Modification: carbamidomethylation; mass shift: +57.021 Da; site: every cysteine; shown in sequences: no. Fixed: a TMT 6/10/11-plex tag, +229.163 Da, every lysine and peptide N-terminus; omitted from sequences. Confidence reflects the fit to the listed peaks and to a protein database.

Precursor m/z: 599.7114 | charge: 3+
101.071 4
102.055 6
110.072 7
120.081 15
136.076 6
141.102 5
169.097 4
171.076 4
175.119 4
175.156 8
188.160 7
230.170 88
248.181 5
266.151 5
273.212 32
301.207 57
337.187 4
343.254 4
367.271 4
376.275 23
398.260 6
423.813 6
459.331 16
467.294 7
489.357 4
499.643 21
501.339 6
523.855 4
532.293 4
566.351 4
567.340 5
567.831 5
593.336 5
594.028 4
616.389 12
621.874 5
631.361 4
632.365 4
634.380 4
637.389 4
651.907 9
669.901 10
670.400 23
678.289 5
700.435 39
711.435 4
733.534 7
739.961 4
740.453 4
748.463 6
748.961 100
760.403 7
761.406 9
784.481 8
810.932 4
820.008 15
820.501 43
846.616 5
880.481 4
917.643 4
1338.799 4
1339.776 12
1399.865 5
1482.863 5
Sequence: APPAANEALKK (99%)
Monoisotopic mass: 1796.1129 Da | Precursor mass error: -0.3 ppm | Backbone bonds with an ion: 10 of 10 | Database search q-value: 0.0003 | Protein match: Dystrophin (DMD, P11533) | Location: 1230-1240 | Taxon: Gallus gallus | Measured neutral mass: 1796.112 Da | Order not shown by the fragments: none
Assigned peaks: immonium E 102.055 | internal PA-CO 141.102 | internal PA 169.097 | intact tag 230.170 | internal PPA 266.151 | a1 273.212 | b1 301.207 | internal PPAA 337.187 | y2++ 367.271 | y1 376.275 | b2 398.260 | y3++ 423.813 | y4++ 459.331 | y9+++ 467.294 | y10+++ 499.643 | y5++ 523.855 | b4 566.351 | prec-NH3+++ 594.028 | y7++ 616.389 | b5 637.389 | y8++ 651.907 | y9++ 700.435 | b10++ 711.435 | y2 733.534 | y10-H2O++ 739.961 | y10-NH3++ 740.453 | y10++ 748.961 | y3 846.616 | b7 880.481 | y4 917.643 | y9 1399.865

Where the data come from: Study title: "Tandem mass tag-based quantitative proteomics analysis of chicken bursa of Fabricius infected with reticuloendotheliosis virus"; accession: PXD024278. The biological source of the sample is Gallus gallus. Sample details: strain: specific-pathogen-free chicken; material: bursa of Fabricius; fraction: 8. Protease: trypsin. The instrument in this experiment was Q Exactive Plus; ions were fragmented by HCD.